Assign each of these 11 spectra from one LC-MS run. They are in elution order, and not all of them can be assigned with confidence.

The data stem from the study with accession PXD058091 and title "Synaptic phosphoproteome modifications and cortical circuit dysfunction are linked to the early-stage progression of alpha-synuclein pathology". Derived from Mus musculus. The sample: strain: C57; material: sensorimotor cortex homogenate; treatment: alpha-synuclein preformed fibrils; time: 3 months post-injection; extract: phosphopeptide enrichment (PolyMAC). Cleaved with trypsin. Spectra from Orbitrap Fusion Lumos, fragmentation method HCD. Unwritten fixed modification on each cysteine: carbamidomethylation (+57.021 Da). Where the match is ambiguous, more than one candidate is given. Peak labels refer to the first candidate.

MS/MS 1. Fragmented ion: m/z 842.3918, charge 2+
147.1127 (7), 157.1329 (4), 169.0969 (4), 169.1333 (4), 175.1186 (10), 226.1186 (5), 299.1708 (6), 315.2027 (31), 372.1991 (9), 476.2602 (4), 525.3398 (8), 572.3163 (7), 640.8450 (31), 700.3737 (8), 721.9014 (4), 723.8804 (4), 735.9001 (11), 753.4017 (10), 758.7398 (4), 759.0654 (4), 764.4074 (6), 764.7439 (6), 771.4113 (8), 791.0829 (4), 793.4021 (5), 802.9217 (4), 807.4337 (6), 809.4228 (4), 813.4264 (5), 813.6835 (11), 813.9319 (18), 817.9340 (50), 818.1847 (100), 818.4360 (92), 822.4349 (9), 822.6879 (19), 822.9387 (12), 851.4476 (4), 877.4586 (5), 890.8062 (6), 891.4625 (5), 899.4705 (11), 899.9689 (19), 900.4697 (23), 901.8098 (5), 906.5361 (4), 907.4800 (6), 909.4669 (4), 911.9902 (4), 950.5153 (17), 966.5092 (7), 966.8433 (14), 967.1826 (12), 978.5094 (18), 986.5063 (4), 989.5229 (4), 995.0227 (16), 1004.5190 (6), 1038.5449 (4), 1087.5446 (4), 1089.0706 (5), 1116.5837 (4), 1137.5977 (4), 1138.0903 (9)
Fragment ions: 147.1127 -> y1, 157.1329 -> a2, 299.1708 -> b3, 315.2027 -> y3, 525.3398 -> y5, 793.4021 -> precursor-H3PO4++, 807.4337 -> b8-H3PO4, 906.5361 -> y9-H3PO4, 986.5063 -> y9-H2O, 1004.5190 -> y9
Rank 1: ALNAET[Phospho]PKSS[Phospho]PLPAK
Probability correct: 70%
Not ruled out: ALNAET[Phospho]PKS[Phospho]SPLPAK, 20%
The fragments leave the site open.

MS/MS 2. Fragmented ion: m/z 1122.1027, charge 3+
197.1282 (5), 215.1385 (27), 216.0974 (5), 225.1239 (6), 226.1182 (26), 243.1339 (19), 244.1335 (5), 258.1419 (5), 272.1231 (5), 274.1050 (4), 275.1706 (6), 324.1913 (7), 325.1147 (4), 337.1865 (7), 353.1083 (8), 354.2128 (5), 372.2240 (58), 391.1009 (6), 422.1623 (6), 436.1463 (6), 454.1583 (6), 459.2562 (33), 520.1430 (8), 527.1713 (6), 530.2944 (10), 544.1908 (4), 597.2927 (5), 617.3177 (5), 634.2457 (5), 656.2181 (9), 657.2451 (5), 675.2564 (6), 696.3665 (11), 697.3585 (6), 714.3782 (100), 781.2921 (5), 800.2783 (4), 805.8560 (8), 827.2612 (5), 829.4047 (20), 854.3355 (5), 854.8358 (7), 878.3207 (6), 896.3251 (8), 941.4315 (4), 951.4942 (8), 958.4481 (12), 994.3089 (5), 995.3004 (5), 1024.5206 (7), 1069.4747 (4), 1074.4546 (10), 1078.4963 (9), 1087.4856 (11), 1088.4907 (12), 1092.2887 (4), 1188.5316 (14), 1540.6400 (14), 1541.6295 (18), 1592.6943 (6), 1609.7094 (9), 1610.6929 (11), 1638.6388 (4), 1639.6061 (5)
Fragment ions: 215.1385 -> a2, 216.0974 -> SQ internal, 225.1239 -> b2-H2O, 226.1182 -> QP internal, 243.1339 -> b2, 258.1419 -> y2-NH3, 272.1231 -> VGD internal, 274.1050 -> GDT internal, 275.1706 -> y2, 324.1913 -> b3-H2O, 354.2128 -> y3-H2O, 372.2240 -> y3, 459.2562 -> y4, 530.2944 -> y5, 597.2927 -> b6-H2O, 617.3177 -> y6, 696.3665 -> y7-H2O, 697.3585 -> y7-NH3, 714.3782 -> y7, 829.4047 -> y8, 854.3355 -> y16-H3PO4++, 854.8358 -> y16-H3PO4++ 13C, 958.4481 -> y9, 1069.4747 -> y10-H2O, 1087.4856 -> y10, 1088.4907 -> y10 13C, 1188.5316 -> y11
Rank 1: ELVGDTGSQEGDNEQPS[Phospho]GS[Phospho]ETEEDPSASPQK
Probability correct: 25%
Not ruled out: ELVGDTGS[Phospho]QEGDNEQPS[Phospho]GSETEEDPSASPQK, 20%; ELVGDTGS[Phospho]QEGDNEQPSGS[Phospho]ETEEDPSASPQK, 20%; ELVGDT[Phospho]GSQEGDNEQPS[Phospho]GSETEEDPSASPQK, 10%
The fragments leave the site open.

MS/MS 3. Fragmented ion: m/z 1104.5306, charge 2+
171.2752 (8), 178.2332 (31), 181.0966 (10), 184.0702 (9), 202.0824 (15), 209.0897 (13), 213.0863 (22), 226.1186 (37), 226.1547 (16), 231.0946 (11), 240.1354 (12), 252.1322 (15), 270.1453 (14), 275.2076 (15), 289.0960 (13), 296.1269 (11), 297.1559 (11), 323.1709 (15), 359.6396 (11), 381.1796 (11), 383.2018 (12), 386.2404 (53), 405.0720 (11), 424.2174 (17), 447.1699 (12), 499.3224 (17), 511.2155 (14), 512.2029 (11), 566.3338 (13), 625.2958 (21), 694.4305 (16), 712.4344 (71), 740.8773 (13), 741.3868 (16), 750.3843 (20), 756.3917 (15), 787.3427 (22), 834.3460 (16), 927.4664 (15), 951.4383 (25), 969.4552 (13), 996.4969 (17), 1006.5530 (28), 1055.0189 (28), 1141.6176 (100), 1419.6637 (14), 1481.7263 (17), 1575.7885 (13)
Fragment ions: 240.1354 -> PAA internal, 252.1322 -> b3-H2O, 270.1453 -> b3, 323.1709 -> b4-H2O, 386.2404 -> y4, 424.2174 -> b5-H2O, 447.1699 -> TEES internal, 499.3224 -> y5, 787.3427 -> b8, 969.4552 -> b10-H3PO4, 1141.6176 -> y12
Rank 1: ATPATEEST[Phospho]VPATQSSALPAAK
Probability correct: 25%
Not ruled out: ATPATEES[Phospho]TVPATQSSALPAAK, 15%; AT[Phospho]PATEESTVPATQSSALPAAK, 10%
The fragments leave the site open.

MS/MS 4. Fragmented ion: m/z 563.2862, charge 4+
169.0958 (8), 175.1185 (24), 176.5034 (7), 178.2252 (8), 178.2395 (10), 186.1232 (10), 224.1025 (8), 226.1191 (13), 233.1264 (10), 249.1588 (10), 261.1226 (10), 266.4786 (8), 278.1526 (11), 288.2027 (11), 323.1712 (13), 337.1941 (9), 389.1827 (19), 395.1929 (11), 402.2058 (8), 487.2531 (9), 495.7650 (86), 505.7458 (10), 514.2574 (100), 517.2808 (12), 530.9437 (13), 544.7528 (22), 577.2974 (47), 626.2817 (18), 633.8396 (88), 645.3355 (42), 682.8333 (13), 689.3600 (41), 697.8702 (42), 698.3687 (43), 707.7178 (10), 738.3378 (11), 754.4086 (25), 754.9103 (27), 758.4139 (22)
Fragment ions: 169.0958 -> b4-NH3++, 175.1185 -> y1, 186.1232 -> GK internal, 233.1264 -> PY-CO internal, 261.1226 -> PY internal, 288.2027 -> y2, 323.1712 -> b6++, 389.1827 -> PYQ internal, 495.7650 -> y8-H3PO4++, 517.2808 -> b5, 544.7528 -> y8++, 577.2974 -> y9-H3PO4++, 626.2817 -> y9++, 633.8396 -> y10-H3PO4++, 645.3355 -> b6, 682.8333 -> y10++, 697.8702 -> y11-H3PO4++, 698.3687 -> y11-H3PO4++ 13C, 738.3378 -> y11-NH3++, 754.4086 -> y12-H3PO4++, 754.9103 -> y12-H3PO4++ 13C, 758.4139 -> b7
Rank 1: AGKPYQLQIYPNERHS[Phospho]IR
Probability correct: 90%
Not ruled out: none found

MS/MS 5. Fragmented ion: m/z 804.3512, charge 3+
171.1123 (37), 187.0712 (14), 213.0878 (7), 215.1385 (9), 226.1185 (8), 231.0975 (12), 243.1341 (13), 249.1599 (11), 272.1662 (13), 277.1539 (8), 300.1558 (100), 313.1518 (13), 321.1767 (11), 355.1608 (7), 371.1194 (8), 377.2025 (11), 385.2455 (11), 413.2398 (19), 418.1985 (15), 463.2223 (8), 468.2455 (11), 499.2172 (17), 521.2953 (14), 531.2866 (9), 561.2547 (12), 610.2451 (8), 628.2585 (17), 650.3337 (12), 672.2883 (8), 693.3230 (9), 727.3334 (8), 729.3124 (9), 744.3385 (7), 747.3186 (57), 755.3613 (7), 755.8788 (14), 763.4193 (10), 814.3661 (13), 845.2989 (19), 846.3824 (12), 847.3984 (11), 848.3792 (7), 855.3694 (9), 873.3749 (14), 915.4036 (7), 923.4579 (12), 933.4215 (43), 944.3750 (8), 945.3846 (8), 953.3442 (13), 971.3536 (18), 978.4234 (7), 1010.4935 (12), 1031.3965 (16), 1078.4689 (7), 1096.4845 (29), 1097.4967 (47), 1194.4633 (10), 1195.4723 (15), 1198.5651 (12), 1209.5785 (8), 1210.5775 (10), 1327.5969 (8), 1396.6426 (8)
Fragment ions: 321.1767 -> y3, 521.2953 -> y5, 650.3337 -> y6, 744.3385 -> b7-H3PO4, 763.4193 -> y7, 873.3749 -> b8-H3PO4, 923.4579 -> y8, 953.3442 -> b8-H2O, 971.3536 -> b8, 1010.4935 -> y9, 1097.4967 -> y10, 1195.4723 -> b10-H2O, 1198.5651 -> y11, 1327.5969 -> y12
Rank 1: ESSRSS[Phospho]QEIETSSCLESLSSK
Probability correct: 25%
Not ruled out: ESSRS[Phospho]SQEIETSSCLESLSSK, 25%; ESS[Phospho]RSSQEIETSSCLESLSSK, 25%; ES[Phospho]SRSSQEIETSSCLESLSSK, 20%
The fragments leave the site open.

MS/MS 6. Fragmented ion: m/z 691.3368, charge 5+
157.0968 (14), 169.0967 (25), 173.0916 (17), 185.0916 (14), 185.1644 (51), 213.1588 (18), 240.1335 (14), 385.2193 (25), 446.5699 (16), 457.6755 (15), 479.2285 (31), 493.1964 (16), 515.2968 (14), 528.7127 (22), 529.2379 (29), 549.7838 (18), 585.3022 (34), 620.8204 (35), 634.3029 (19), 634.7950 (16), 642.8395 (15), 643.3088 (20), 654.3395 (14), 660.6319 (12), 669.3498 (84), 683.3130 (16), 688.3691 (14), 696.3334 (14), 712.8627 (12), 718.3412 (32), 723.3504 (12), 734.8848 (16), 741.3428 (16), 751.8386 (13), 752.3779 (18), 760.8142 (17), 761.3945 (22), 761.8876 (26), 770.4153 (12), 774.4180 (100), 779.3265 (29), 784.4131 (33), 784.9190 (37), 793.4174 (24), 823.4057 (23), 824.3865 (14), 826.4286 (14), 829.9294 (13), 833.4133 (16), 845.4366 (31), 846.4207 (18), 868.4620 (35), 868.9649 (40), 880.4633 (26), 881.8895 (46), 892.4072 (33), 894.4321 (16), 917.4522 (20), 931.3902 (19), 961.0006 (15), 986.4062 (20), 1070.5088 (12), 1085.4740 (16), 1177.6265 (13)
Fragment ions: 240.1335 -> PAA internal, 479.2285 -> y14+++, 549.7838 -> y11-H3PO4++, 585.3022 -> y12-H3PO4++, 620.8204 -> y13-H3PO4++, 634.3029 -> y12++, 669.3498 -> y14-H3PO4++, 712.8627 -> y15-H3PO4++, 718.3412 -> y14++, 734.8848 -> b15-H3PO4++, 761.3945 -> y16-H3PO4++, 770.4153 -> b8, 784.4131 -> b16-H3PO4++, 784.9190 -> b16-H3PO4++ 13C, 833.4133 -> b16++, 845.4366 -> y18-H3PO4++, 868.4620 -> b18-H3PO4++, 868.9649 -> b18-H3PO4++ 13C, 880.4633 -> b9-H2O, 894.4321 -> y18++, 917.4522 -> b18++, 1177.6265 -> b12-H3PO4
Rank 1: ASRPLSASQPS[Phospho]LPHGVPAPSPAASARPASSST[Phospho]PR
Probability correct: 10%
Not ruled out: ASRPLSASQPS[Phospho]LPHGVPAPSPAASARPASS[Phospho]STPR, 10%; ASRPLSASQPS[Phospho]LPHGVPAPSPAASARPASSS[Phospho]TPR, 5%; ASRPLSASQPS[Phospho]LPHGVPAPSPAASARPAS[Phospho]SSTPR, 5%
The fragments leave the site open.

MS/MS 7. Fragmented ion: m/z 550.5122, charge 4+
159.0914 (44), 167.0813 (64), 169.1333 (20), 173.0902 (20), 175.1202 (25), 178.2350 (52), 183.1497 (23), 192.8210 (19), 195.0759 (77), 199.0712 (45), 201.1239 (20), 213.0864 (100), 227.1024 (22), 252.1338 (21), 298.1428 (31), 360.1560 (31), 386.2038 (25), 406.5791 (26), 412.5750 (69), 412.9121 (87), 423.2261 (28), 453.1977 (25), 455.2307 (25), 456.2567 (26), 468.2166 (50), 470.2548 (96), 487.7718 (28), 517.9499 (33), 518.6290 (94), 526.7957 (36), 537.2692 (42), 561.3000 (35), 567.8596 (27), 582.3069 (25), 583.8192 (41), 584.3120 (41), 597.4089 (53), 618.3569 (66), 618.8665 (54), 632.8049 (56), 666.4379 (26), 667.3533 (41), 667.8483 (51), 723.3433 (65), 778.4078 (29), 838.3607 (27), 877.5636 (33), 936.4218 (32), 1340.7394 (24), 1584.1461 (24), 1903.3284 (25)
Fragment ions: 159.0914 -> Imm-W, 423.2261 -> y3, 455.2307 -> b4-H3PO4, 468.2166 -> y7++, 470.2548 -> b8-H3PO4++, 526.7957 -> b9-H3PO4++, 537.2692 -> y4, 583.8192 -> b10-H3PO4++, 632.8049 -> b10++, 723.3433 -> y5, 838.3607 -> y6
Rank 1: T[Phospho]KENRQSIINPDWNFEK
Probability correct: 60%
Not ruled out: TKENRQS[Phospho]IINPDWNFEK, 35%
The fragments leave the site open.

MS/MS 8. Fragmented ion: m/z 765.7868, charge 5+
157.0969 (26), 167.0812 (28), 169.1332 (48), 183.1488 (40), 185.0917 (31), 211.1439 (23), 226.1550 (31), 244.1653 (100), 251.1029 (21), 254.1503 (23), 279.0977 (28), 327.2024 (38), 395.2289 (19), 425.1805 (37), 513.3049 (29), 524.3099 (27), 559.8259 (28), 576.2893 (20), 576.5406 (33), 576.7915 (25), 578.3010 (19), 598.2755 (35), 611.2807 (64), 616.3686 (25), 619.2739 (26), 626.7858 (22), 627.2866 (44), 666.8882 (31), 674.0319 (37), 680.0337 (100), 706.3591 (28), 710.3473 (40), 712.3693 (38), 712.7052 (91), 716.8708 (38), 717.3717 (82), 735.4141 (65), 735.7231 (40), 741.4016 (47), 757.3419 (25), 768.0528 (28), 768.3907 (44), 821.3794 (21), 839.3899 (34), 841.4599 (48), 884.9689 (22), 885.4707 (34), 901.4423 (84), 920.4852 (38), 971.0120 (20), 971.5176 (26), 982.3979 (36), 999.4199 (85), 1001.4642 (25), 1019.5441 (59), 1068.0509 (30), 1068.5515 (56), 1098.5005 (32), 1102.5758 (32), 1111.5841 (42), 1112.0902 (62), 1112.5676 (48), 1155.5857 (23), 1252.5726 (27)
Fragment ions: 524.3099 -> y10++, 559.8259 -> y11++, 616.3686 -> y12++, 666.8882 -> y13++, 706.3591 -> y20+++, 735.4141 -> y14++, 1001.4642 -> b9
Rank 1: IAKTPS[Phospho]PPEEPSPLPSPTAS[Phospho]PNHTLAPASPAPVRPR
Probability correct: 20%
Not ruled out: IAKTPS[Phospho]PPEEPSPLPS[Phospho]PTASPNHTLAPASPAPVRPR, 10%; IAKTPS[Phospho]PPEEPS[Phospho]PLPSPTASPNHTLAPASPAPVRPR, 10%; IAKT[Phospho]PSPPEEPSPLPSPTAS[Phospho]PNHTLAPASPAPVRPR, 5%
The fragments leave the site open.

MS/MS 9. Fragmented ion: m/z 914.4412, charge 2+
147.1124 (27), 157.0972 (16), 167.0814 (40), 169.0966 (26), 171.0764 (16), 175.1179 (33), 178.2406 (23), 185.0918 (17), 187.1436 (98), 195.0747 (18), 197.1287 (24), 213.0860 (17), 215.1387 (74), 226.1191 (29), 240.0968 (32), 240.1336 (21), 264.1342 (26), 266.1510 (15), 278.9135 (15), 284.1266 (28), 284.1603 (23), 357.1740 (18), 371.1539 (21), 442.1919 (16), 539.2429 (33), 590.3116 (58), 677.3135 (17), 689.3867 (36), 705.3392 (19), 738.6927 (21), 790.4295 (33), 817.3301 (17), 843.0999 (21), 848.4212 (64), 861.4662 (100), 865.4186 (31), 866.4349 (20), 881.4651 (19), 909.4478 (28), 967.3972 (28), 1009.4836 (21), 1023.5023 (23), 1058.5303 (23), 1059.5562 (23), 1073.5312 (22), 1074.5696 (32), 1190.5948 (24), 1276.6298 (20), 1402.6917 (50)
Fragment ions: 147.1124 -> y1, 187.1436 -> a2, 197.1287 -> b2-H2O, 215.1387 -> b2, 357.1740 -> NIE internal, 590.3116 -> y5, 689.3867 -> y6, 790.4295 -> y7, 861.4662 -> y8, 1074.5696 -> y10, 1276.6298 -> y12, 1402.6917 -> y14-H3PO4
Rank 1: TLLGS[Phospho]SDNVATVSNIEK
Probability correct: 95%
Not ruled out: none found

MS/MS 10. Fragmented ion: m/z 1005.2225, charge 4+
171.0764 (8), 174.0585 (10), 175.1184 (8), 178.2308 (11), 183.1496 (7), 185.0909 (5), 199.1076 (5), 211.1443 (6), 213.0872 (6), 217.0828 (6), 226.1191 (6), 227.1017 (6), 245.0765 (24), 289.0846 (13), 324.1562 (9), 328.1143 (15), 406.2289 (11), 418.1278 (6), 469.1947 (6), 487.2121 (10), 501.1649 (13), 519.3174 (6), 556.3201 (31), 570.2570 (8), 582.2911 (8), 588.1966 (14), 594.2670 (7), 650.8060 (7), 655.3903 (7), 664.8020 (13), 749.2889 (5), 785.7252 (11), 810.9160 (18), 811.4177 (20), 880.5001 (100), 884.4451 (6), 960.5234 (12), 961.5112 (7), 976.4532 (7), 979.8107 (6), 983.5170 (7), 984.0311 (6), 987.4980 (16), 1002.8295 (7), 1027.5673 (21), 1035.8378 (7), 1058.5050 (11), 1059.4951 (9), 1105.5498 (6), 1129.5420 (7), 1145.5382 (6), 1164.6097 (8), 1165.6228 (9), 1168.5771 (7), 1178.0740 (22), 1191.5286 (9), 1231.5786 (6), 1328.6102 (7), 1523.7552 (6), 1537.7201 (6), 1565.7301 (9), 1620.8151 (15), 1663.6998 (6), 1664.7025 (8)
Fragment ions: 174.0585 -> b1, 175.1184 -> y1, 183.1496 -> PL-CO internal, 185.0909 -> SP internal, 199.1076 -> PE-CO internal, 211.1443 -> PL internal, 217.0828 -> DE-CO internal, 226.1191 -> QP internal, 227.1017 -> PE internal, 245.0765 -> DE internal, 289.0846 -> b2, 324.1562 -> PPE internal, 418.1278 -> b3, 501.1649 -> b4-H2O, 556.3201 -> y6, 588.1966 -> b5-H2O, 655.3903 -> y7, 785.7252 -> y23+++, 810.9160 -> y17++, 811.4177 -> y17++ 13C, 880.5001 -> y9, 884.4451 -> y18++, 1027.5673 -> y10, 1129.5420 -> y22++, 1164.6097 -> y11, 1165.6228 -> y11 13C, 1178.0740 -> y23++, 1523.7552 -> y16, 1565.7301 -> b14-H3PO4, 1620.8151 -> y17, 1663.6998 -> b14, 1664.7025 -> b14 13C
Rank 1: [Acetyl]-MDETSPLVS[Phospho]PERAQPPEYTFPSGSGAHFPQVPGGAVR
Probability correct: 35%
Not ruled out: [Acetyl]-MDETS[Phospho]PLVSPERAQPPEYTFPSGSGAHFPQVPGGAVR, 30%; [Acetyl]-MDET[Phospho]SPLVSPERAQPPEYTFPSGSGAHFPQVPGGAVR, 20%
The fragments leave the site open.

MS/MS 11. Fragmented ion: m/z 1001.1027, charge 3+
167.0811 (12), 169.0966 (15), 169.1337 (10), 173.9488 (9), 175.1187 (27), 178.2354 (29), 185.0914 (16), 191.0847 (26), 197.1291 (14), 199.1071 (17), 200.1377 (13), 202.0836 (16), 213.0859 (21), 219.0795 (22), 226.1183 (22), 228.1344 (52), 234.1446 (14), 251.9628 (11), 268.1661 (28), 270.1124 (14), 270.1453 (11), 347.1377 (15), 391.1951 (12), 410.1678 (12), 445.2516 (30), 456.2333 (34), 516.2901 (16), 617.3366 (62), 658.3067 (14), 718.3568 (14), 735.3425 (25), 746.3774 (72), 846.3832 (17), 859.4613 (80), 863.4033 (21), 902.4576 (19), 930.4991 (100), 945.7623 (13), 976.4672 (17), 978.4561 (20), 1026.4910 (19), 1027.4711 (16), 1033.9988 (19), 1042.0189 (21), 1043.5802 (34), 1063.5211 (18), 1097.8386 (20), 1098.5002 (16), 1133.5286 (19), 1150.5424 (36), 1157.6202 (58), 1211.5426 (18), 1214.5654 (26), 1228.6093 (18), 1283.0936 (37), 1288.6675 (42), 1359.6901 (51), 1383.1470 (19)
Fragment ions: 175.1187 -> y1, 200.1377 -> a3, 202.0836 -> SN internal, 228.1344 -> b3, 391.1951 -> b4, 445.2516 -> y4, 516.2901 -> y5, 617.3366 -> y6, 746.3774 -> y7, 859.4613 -> y8, 902.4576 -> y17++, 930.4991 -> y9, 1043.5802 -> y10, 1157.6202 -> y11, 1288.6675 -> y12, 1359.6901 -> y13
Rank 1: GGLYNS[Phospho]MDS[Phospho]LDSNKAMNLALETAAAQR
Probability correct: 75%
Not ruled out: GGLYNS[Phospho]MDSLDS[Phospho]NKAMNLALETAAAQR, 10%; GGLYNSMDS[Phospho]LDS[Phospho]NKAMNLALETAAAQR, 10%
The fragments leave the site open.